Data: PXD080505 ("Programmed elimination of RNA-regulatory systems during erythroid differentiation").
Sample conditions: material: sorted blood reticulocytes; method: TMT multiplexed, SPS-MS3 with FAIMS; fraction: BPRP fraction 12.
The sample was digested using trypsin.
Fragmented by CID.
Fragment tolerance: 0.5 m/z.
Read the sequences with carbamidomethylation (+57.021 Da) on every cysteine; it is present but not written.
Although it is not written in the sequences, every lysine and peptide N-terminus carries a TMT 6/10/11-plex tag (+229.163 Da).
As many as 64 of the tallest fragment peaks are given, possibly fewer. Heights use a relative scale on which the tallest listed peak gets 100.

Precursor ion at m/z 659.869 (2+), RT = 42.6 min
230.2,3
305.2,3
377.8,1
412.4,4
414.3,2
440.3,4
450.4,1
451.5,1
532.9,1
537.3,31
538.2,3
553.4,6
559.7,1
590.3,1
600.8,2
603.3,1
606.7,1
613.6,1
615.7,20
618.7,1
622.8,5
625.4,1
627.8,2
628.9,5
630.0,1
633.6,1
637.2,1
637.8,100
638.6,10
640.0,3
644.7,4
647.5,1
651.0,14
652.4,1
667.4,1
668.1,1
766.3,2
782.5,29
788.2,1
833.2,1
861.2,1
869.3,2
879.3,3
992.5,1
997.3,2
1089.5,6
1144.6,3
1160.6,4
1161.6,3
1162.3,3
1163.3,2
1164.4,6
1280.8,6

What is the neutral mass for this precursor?
The neutral mass is 1317.723 Da, from (m/z − 1.00728) × 2.

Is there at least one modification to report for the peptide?
No modification to report.

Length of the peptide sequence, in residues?
9 amino acid residues.

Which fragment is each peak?
y4: 537.3
y6: 766.3
b2: 440.3
b3: 553.4
b4: 667.4
b5: 782.5
b8: 1144.6
y2-NH3: 305.2
a2: 412.4
parent-H2O++: 651.0
y4 isotope: 538.2

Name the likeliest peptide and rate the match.
PLLNDSQFR
ID confidence: high, 99%

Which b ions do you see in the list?
b2, b3, b4, b5 and b8.

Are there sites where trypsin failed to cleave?
Missed sites: 0.

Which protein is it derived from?
Carnitine O-palmitoyltransferase 2, mitochondrial (Cpt2, P52825, Mus musculus), residues 70 to 78.